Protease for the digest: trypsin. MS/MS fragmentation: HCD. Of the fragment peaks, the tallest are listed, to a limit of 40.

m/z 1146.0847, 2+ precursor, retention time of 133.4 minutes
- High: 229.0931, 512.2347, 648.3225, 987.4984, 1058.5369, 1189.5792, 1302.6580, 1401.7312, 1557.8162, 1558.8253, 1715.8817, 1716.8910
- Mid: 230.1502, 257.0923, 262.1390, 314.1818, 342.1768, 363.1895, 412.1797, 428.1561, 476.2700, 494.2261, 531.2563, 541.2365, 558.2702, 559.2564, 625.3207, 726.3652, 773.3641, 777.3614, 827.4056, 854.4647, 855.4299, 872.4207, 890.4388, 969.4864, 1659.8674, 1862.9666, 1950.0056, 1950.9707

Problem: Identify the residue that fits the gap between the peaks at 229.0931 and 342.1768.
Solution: The gap is 113.0837, which matches leucine or isoleucine (L/I), residue mass 113.0841.

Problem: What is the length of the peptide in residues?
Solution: Its length is 23 residues.

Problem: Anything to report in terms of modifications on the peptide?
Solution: No, none.

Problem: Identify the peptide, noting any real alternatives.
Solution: GGNLSFGTGVVIMAPLEGDITKD, 99%

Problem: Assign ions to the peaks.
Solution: 987.4984 y(9), 1058.5369 y(10), 1401.7312 b(15), 1189.5792 y(11), 1302.6580 y(12), 1716.8910 y(17) 13C, 229.0931 b(3), 648.3225 y(6), 1558.8253 y(15) 13C, 512.2347 internal PLEGD, 1557.8162 y(15), 1715.8817 y(17), 777.3614 y(7), 558.2702 b(6)-H2O, 872.4207 b(10)-H2O, 890.4388 b(10), 314.1818 a(4), 1862.9666 y(18), 342.1768 b(4), 625.3207 internal PLEGDI, 412.1797 b(5)-NH3, 363.1895 y(3), 476.2700 y(4), 262.1390 y(2), 969.4864 y(9)-H2O, 230.1502 internal TK, 1950.0056 y(19), 559.2564 b(6)-NH3, 773.3641 b(9)-H2O

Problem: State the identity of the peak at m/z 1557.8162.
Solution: m/z: 1557.8162 | Ion: y(15) | Description: the last 15 residues (GVVIMAPLEGDITKD), charge 1+

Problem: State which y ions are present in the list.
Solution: y2, y3, y4, y6, y7, y9, y10, y11, y12, y15, y17, y18 and y19.